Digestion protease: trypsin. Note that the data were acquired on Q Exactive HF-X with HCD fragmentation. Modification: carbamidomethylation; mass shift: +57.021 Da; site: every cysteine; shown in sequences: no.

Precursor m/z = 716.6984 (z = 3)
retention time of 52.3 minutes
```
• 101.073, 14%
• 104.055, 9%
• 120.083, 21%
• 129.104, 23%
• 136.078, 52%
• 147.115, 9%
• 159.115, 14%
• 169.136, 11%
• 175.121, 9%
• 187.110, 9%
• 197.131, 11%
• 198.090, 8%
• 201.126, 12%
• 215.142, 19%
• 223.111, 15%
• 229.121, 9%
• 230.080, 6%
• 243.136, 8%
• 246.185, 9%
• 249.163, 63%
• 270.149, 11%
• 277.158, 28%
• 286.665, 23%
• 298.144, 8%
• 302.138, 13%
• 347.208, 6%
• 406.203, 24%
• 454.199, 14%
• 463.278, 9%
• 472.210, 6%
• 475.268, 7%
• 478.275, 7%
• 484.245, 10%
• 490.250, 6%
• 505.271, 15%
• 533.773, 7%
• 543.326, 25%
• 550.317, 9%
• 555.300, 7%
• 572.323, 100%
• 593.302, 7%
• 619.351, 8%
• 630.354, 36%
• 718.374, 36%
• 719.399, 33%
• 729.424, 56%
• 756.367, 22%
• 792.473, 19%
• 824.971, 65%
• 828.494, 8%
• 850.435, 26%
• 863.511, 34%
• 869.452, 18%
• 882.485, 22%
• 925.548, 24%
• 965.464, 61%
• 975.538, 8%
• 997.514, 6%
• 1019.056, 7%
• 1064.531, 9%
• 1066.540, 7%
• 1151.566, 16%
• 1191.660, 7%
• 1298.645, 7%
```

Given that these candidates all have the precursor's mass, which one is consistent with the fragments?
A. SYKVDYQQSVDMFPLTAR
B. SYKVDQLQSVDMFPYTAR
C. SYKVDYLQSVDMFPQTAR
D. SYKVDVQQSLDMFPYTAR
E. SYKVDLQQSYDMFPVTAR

Answer C: SYKVDYLQSVDMFPQTAR.

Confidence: 99%
Interpreted peaks: {"y1": 175.121, "y3": 347.208, "y4": 475.268, "y5": 572.323, "y5 2+": 286.665, "y6": 719.399, "y7": 850.435, "y8": 965.464, "y9": 1064.531, "y10": 1151.566, "b4": 478.275, "b5": 593.302, "b6": 756.367, "b7": 869.452, "b8": 997.514, "b11": 1298.645, "y5-NH3": 555.300, "b8-H2O 2+": 490.250, "b9-H2O": 1066.540, "b9-H2O 2+": 533.773, "a2": 223.111, "int. SVD": 302.138, "Q immonium": 101.073, "M immonium": 104.055, "F immonium": 120.083, "Y immonium": 136.078}